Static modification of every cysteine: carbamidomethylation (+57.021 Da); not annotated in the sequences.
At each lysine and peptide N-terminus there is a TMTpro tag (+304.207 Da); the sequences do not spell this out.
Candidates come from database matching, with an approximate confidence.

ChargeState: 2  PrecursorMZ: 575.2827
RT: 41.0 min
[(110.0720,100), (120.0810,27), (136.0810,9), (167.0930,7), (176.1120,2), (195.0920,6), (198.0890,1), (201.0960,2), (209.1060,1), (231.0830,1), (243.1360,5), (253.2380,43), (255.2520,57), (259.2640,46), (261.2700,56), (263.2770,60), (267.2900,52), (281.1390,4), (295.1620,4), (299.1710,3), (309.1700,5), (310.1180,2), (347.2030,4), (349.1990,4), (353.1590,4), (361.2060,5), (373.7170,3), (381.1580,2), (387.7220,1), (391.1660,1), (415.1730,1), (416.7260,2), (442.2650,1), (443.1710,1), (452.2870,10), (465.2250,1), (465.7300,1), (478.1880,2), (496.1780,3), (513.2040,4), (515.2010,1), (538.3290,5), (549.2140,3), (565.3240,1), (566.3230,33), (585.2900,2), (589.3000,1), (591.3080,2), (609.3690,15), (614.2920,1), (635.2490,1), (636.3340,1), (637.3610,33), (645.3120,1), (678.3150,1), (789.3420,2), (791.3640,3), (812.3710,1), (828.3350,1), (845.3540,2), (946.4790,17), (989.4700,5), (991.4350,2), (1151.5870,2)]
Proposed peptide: FNAHGDAN
Assignment confidence: highly likely
Other candidates: -
PTMs: only the fixed ones
Calculated mass: 1148.5535 Da
Bonds covered: 5 of 7
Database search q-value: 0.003
Protein's organism: Cricetulus griseus
Precursor neutral mass: 1148.551 Da
Termini: one end was not made by the enzyme
Fragment ions: [(513.2040, "y5"), (452.2870, "b1"), (566.3230, "b2"), (637.3610, "b3"), (387.7220, "b4 2+"), (946.4790, "b6"), (496.1780, "y5-NH3"), (465.2250, "b6-NH3 2+"), (538.3290, "a2"), (609.3690, "a3"), (310.1180, "int. HGD"), (110.0720, "imm. H"), (120.0810, "imm. F")]

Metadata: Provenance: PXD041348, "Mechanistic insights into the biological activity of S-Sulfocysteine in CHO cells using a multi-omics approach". Organism of origin: Cricetulus griseus. Sample details: run type: fraction series; strain: CHO-K1 GS; material: cells; extract: tryptic peptides, high pH reversed-phase fraction; fraction: fraction 2. The sample was digested using trypsin. Spectra from timsTOF Pro.